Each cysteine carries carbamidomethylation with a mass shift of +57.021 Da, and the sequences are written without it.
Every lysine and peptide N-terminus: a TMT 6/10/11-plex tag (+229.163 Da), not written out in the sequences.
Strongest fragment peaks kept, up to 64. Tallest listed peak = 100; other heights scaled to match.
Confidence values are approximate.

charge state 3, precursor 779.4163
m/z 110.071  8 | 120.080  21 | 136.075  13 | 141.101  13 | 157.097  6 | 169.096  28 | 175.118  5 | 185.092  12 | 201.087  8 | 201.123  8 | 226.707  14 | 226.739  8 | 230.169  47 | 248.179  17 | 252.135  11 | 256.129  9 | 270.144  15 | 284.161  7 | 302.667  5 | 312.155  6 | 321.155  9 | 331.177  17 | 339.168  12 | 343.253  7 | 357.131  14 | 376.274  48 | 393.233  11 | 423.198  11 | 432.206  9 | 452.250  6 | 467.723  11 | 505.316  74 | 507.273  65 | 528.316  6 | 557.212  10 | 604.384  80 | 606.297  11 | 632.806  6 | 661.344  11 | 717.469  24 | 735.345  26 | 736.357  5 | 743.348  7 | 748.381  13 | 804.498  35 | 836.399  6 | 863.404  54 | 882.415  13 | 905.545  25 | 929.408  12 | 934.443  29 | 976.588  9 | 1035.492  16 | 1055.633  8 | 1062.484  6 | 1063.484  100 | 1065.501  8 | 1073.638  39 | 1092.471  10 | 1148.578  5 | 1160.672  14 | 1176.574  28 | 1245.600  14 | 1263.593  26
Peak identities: y1 +K 376.27, y2 +E 505.32, y3 +V 604.38, y4 +L 717.47, y5 +S 804.50, y6 +T 905.55, y7 +A 976.59, y8 +P 1073.64, y9 +S 1160.67, b1 +Y 393.23, b2 +N 507.27, b4 +PG 661.34, b5 +S 748.38, b6 +D 863.40, b7 +A 934.44, b8 +E 1063.48, b9 +I 1176.57, b10 +S 1263.59, y8-18 1055.63, y8-18^2+ 528.32, b10-18 1245.60, a8 1035.49, a9 1148.58, int. PA-28 141.10, int. SP-28 157.10, int. PA 169.10, int. SP 185.09, int. AE 201.09, int. IS 201.12, int. PAT-18 252.14, int. SPA 256.13, int. PAT 270.14, int. PGSDAE 557.21, immonium Y 136.08, whole tag 230.17
Peptide call: YNPGSDAEISPATSLVEK
Confidence: confident, 99%
Not ruled out: -
Modifications: only the fixed ones
Chemical formula: C97[13C]8H168N22[15N]2O35
Theoretical neutral mass: 2335.2313 Da
Mass error: -1.8 ppm
Matched intensity: 75%
Backbone bonds with an ion: 16 of 17
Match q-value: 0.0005
Precursor neutral mass: 2335.227 Da

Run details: The origin of the sample is Arabidopsis thaliana. Experimental condition: material: whole seedlings. Protease for the digest: trypsin. The mass spectrometer used was Q Exactive, with HCD as the fragmentation method.